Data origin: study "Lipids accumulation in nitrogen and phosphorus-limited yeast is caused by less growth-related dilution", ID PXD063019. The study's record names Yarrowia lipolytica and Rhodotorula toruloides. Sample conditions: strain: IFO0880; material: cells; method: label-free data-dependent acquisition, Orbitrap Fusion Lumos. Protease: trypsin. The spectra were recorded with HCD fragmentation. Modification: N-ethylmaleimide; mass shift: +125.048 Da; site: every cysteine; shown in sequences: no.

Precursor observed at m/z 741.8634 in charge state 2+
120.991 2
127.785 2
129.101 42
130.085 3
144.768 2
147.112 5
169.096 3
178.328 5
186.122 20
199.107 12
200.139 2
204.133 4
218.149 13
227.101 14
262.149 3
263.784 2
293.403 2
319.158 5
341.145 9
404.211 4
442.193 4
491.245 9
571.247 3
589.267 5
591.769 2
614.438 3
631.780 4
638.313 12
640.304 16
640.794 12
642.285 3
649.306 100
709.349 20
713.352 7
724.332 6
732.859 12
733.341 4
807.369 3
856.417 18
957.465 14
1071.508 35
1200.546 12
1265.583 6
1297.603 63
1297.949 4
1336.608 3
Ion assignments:
y12++	649.31
y12+	1297.60
y1-H2O+	129.10
y10+	1071.51
b2+	186.12
y7+	709.35
y8+	856.42
y12-H2O++	640.30
int PE	227.10
y9+	957.47
y2+	218.15
y6+	638.31
y11+	1200.55
int PE-CO	199.11
y12-NH3++	640.79
precursor-H2O++	732.86
int PEN	341.15
y5+	491.25
y13++	713.35
b12+	1265.58
y1+	147.11
y4+	404.21
int PENT	442.19
b13+	1336.61
b2-NH3+	169.10
y1-NH3+	130.09
y11-H2O++	591.77
y2-H2O+	200.14
Potential peptides:
- GKPENTFAFSGEAK	very high, 99%
Modified residues: none | Formula: C66H99N17O22 | Theoretical neutral mass: 1481.7151 Da | Share of listed intensity explained: 89% | Bond coverage: 12 of 13 | Specificity: one end was not made by the enzyme | Residues whose order the peaks leave open: G11-E12